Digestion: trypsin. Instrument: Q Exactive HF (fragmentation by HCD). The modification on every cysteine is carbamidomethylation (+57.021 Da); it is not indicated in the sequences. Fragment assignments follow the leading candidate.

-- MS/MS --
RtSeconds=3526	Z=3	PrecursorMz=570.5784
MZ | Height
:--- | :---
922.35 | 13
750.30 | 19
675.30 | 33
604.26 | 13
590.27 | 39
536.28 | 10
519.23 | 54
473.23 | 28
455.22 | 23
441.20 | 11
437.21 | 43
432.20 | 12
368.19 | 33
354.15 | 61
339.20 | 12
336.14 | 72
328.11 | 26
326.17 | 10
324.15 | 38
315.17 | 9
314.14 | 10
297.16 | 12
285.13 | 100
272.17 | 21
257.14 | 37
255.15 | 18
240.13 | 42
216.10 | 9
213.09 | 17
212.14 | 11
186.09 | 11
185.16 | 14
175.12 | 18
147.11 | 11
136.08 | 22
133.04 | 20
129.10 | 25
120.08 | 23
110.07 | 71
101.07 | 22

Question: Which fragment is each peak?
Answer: 175.12 -> y1 +R; 272.17 -> y2 +P; 432.20 -> y3 +C; 519.23 -> y4 +S; 590.27 -> y5 +A; 750.30 -> y6 +C; 922.35 -> y8 +GD; 213.09 -> b2 +DP; 328.11 -> b3 +D; 441.20 -> b4 +I; 604.26 -> b5 +Y; 675.30 -> b6 +A; 255.15 -> y2-NH3; 326.17 -> internal PDI; 133.04 -> Imm-C(cam); 136.08 -> Imm-Y

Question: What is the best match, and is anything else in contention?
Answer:
1. DPDIYAIGDCASCPR (prob. 0.99)

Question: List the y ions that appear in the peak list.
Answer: y1, y2, y3, y4, y5, y6 and y8.

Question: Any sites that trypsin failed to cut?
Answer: It has none.

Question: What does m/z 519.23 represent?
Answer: Identity of m/z 519.23: y4 - the last 4 residues (SCPR), charge 1+.

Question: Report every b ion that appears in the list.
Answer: b2, b3, b4, b5 and b6.